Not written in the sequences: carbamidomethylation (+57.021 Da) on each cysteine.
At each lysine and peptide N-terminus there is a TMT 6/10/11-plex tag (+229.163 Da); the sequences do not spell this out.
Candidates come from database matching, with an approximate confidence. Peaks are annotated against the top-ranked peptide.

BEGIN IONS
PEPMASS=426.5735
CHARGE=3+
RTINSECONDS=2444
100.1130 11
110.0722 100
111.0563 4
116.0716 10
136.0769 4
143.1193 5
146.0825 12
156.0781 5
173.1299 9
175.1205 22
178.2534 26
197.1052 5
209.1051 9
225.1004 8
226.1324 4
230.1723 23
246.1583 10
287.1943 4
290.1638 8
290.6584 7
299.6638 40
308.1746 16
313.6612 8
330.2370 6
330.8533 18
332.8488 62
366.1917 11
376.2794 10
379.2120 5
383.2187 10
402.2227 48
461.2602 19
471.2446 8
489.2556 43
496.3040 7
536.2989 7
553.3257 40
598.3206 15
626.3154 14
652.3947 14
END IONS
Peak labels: [(175.12, "y1 +R"), (246.16, "y2 +A"), (383.22, "y3 +H"), (496.30, "y4 +L"), (553.33, "y5 +G"), (652.39, "y6 +V"), (287.19, "b1 +G"), (402.22, "b2 +D"), (489.26, "b3 +S"), (626.32, "b4 +H"), (313.66, "b4 2+"), (366.19, "y3-NH3"), (536.30, "y5-NH3"), (471.24, "b3-H2O"), (461.26, "a3"), (598.32, "a4"), (197.11, "int. SH-CO"), (209.11, "int. HA"), (225.10, "int. SH"), (308.17, "int. GLH"), (379.21, "int. GLHA"), (110.07, "imm(H)"), (230.17, "cleaved tag")]
Best hit: GDSHVGLHAR
Certainty: firm
Modifications: only the fixed ones
Theoretical neutral mass: 1276.6839 Da
Share of listed intensity explained: 65%
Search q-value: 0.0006
Precursor neutral mass: 1276.699 Da
Specificity: one end was not made by the enzyme
Order not shown by the fragments: none

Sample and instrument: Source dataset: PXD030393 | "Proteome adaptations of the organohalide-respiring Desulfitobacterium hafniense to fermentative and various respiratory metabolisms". Source species: Desulfitobacterium hafniense DCB-2. Digestion of the proteins employed trypsin. The instrument was Orbitrap Fusion Lumos, and the fragmentation method was HCD.